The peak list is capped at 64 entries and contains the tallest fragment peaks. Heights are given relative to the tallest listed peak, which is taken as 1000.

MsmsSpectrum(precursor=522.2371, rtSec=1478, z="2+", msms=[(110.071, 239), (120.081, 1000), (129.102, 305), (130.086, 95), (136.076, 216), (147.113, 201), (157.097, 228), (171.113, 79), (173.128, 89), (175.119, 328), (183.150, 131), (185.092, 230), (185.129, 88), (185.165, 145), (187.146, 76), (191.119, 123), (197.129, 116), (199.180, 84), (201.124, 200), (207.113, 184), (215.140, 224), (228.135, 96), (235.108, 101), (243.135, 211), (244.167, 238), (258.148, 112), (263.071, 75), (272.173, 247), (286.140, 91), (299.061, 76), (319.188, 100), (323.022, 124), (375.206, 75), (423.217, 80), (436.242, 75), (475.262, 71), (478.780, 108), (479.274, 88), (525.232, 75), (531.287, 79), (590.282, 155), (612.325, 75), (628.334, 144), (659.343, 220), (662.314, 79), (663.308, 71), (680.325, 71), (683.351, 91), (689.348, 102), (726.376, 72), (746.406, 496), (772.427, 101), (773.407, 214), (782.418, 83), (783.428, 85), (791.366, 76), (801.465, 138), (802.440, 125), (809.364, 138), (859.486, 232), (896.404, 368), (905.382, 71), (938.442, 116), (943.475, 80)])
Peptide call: FSEQEFEK
ID confidence: firm
Formula: C47H66N10O17
Intensity explained: 29%
Cleavages seen: 5 of 7
Protein's organism: Drosophila melanogaster
Order not shown by the fragments: Q4-E5, F6-E7
Ions assigned: 120.081 (imm(F)); 129.102 (y1-H2O); 130.086 (y1-NH3); 147.113 (y1); 207.113 (a2); 235.108 (b2); 258.148 (y2-H2O); 423.217 (y3); 662.314 (y5-H2O); 663.308 (y5-NH3); 680.325 (y5); 791.366 (y6-H2O); 809.364 (y6); 896.404 (y7)

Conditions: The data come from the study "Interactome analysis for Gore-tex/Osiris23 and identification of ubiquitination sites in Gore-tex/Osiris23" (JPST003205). The sample was taken from Drosophila melanogaster. Experimental condition: strain: Schneider 2 (S2) cells; material: cultured cells; medium: Sf-900II serum-free medium. Digestion of the proteins employed trypsin.